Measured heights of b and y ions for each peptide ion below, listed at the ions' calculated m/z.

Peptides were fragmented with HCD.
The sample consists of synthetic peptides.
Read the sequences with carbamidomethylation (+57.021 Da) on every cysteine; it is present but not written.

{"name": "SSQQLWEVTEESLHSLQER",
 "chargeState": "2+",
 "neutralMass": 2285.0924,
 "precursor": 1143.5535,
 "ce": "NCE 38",
 "mz": [175.071, 175.119, 303.130, 304.162, 431.188, 432.220, 544.273, 545.304, 632.336, 730.352, 769.395, 859.394, 882.479, 958.463, 969.511, 1098.554, 1227.596, 1328.644, 1427.713, 1556.755, 1742.834],
 "intensity": [19, 37, 31, 12, 92, 25, 51, 29, 74, 20, 74, 17, 29, 5, 59, 51, 35, 100, 60, 40, 19],
 "annotation": ["b2", "y1", "b3", "y2", "b4", "y3", "b5", "y4", "y5", "b6", "y6", "b7", "y7", "b8", "y8", "y9", "y10", "y11", "y12", "y13", "y14"]}

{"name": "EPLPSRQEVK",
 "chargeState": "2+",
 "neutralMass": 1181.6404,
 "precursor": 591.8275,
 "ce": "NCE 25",
 "mz": [147.113, 227.103, 246.181, 340.187, 375.224, 404.719, 422.238, 437.239, 469.241, 478.780, 503.282, 518.775, 527.306, 659.383, 680.373, 746.416, 808.431, 843.468, 937.474, 956.552, 1036.542],
 "intensity": [23, 5, 43, 6, 1, 1, 21, 1, 2, 15, 1, 6, 100, 1, 1, 2, 3, 44, 24, 6, 13],
 "annotation": ["y1", "b2", "y2", "b3", "y3", "b7²⁺", "y7²⁺", "b4", "b8²⁺", "y8²⁺", "y4", "b9²⁺", "y9²⁺", "y5", "b6", "y6", "b7", "y7", "b8", "y8", "b9"]}

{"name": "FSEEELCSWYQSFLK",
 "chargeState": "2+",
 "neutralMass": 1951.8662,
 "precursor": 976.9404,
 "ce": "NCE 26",
 "mz": [147.113, 235.108, 260.197, 364.150, 407.265, 493.193, 494.297, 622.235, 622.356, 735.320, 785.419, 895.350, 971.499, 982.382, 1058.531, 1218.561, 1331.645, 1460.688, 1589.730, 1718.773],
 "intensity": [13, 11, 13, 13, 12, 14, 30, 21, 21, 13, 39, 6, 23, 3, 59, 100, 47, 25, 10, 3],
 "annotation": ["y1", "b2", "y2", "b3", "y3", "b4", "y4", "b5", "y5", "b6", "y6", "b7", "y7", "b8", "y8", "y9", "y10", "y11", "y12", "y13"]}

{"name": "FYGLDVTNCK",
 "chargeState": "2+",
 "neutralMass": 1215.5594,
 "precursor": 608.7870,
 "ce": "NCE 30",
 "mz": [147.113, 307.143, 311.139, 368.160, 421.186, 522.234, 535.253, 596.271, 621.302, 736.329, 849.413, 906.435, 1069.498],
 "intensity": [11, 11, 31, 28, 10, 23, 5, 2, 20, 37, 12, 100, 15],
 "annotation": ["y1", "y2", "b2", "b3", "y3", "y4", "y9²⁺", "b5", "y5", "y6", "y7", "y8", "y9"]}

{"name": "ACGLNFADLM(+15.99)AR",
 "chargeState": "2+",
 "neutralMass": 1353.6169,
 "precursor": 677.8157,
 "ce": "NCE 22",
 "mz": [175.119, 232.075, 246.156, 289.096, 393.191, 402.181, 477.229, 506.276, 516.224, 533.771, 562.282, 621.302, 642.297, 663.292, 692.340, 734.329, 839.408, 849.356, 953.451, 962.440, 1066.535, 1109.475, 1123.556, 1180.513],
 "intensity": [6, 53, 10, 43, 15, 35, 3, 19, 23, 1, 7, 42, 24, 25, 100, 8, 55, 8, 86, 4, 11, 3, 56, 1],
 "annotation": ["y1", "b2", "y2", "b3", "y3", "b4", "y8²⁺", "y4", "b5", "y9²⁺", "y10²⁺", "y5", "y11²⁺", "b6", "y6", "b7", "y7", "b8", "y8", "b9", "y9", "b10", "y10", "b11"]}

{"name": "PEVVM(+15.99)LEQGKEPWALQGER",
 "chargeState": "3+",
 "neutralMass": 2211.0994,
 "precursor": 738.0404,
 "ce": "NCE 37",
 "mz": [175.119, 181.095, 227.103, 304.162, 326.171, 361.183, 425.239, 478.751, 489.242, 572.275, 602.326, 607.320, 673.363, 685.359, 764.381, 814.401, 820.923, 859.442, 862.440, 894.441, 942.460, 956.495, 1085.537, 1213.632, 1270.654, 1398.712, 1527.755, 1640.839],
 "intensity": [15, 1, 67, 1, 39, 11, 12, 5, 16, 10, 19, 1, 38, 6, 2, 3, 2, 21, 3, 3, 1, 100, 24, 5, 16, 7, 3, 3],
 "annotation": ["y1", "y3²⁺", "b2", "y2", "b3", "y3", "b4", "y8²⁺", "y4", "b5", "y5", "y10²⁺", "y6", "b6", "y13²⁺", "b7", "y14²⁺", "y7", "b15²⁺", "y15²⁺", "b8", "y8", "y9", "y10", "y11", "y12", "y13", "y14"]}

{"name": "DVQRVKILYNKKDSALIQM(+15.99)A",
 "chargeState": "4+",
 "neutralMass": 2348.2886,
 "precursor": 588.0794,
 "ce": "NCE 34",
 "mz": [215.103, 237.090, 363.716, 365.149, 420.259, 476.801, 495.968, 499.262, 534.310, 563.321, 587.000, 598.331, 615.354, 624.695, 662.390, 679.401, 705.076, 726.426, 839.510, 844.478, 879.997, 936.539, 993.081],
 "intensity": [17, 55, 5, 6, 27, 12, 12, 14, 7, 5, 17, 17, 48, 100, 51, 11, 16, 27, 11, 6, 20, 58, 12],
 "annotation": ["b2", "y2", "b6²⁺", "y3", "b7²⁺", "b8²⁺", "b12³⁺", "b4", "b13³⁺", "b14³⁺", "b15³⁺", "b5", "b10²⁺", "b16³⁺", "b17³⁺", "b11²⁺", "b18³⁺", "b6", "b7", "b14²⁺", "b15²⁺", "b16²⁺", "b17²⁺"]}

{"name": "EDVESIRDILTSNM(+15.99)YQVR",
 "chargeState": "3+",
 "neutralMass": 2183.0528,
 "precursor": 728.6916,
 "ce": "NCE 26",
 "mz": [175.119, 245.077, 274.187, 344.145, 356.676, 402.246, 413.697, 457.213, 507.737, 529.262, 564.279, 565.309, 585.804, 636.328, 712.345, 756.385, 810.383, 812.927, 826.388, 856.443, 913.420, 920.965, 944.432, 970.499, 1014.467, 1057.516, 1127.551, 1170.600],
 "intensity": [34, 75, 26, 23, 7, 30, 20, 23, 51, 23, 12, 66, 21, 20, 52, 26, 24, 15, 61, 70, 91, 100, 33, 57, 98, 42, 21, 39],
 "annotation": ["y1", "b2", "y2", "b3", "y5²⁺", "y3", "y6²⁺", "y7²⁺", "y8²⁺", "b9²⁺", "y9²⁺", "y4", "b10²⁺", "b11²⁺", "y5", "y12²⁺", "b14²⁺", "y13²⁺", "y6", "y14²⁺", "y7", "y15²⁺", "b8", "y16²⁺", "y8", "b9", "y9", "b10"]}

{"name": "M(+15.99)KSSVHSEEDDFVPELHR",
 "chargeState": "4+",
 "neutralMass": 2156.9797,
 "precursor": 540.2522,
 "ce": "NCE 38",
 "mz": [175.119, 276.138, 312.178, 326.182, 343.668, 363.170, 387.184, 425.262, 449.251, 451.705, 516.227, 549.270, 554.305, 573.740, 631.254, 651.357, 686.329, 704.788, 750.426, 773.361, 1012.521, 1261.500],
 "intensity": [19, 7, 7, 29, 2, 2, 1, 25, 2, 3, 4, 3, 23, 9, 36, 100, 5, 3, 2, 2, 1, 5],
 "annotation": ["y1", "b2", "y2", "y5²⁺", "b6²⁺", "b3", "b7²⁺", "y3", "y7²⁺", "b8²⁺", "b9²⁺", "b5", "y4", "b10²⁺", "b11²⁺", "y5", "b6", "b12²⁺", "y6", "b7", "y8", "b11"]}

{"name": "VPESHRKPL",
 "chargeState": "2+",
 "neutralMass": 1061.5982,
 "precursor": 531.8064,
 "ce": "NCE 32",
 "mz": [197.128, 229.155, 326.171, 369.224, 417.733, 433.746, 482.272, 513.351, 650.410, 737.442, 834.458, 866.484, 963.537],
 "intensity": [3, 10, 3, 7, 2, 3, 100, 2, 6, 13, 7, 13, 8],
 "annotation": ["b2", "y2", "b3", "y6²⁺", "b7²⁺", "y7²⁺", "y8²⁺", "y4", "y5", "y6", "b7", "y7", "y8"]}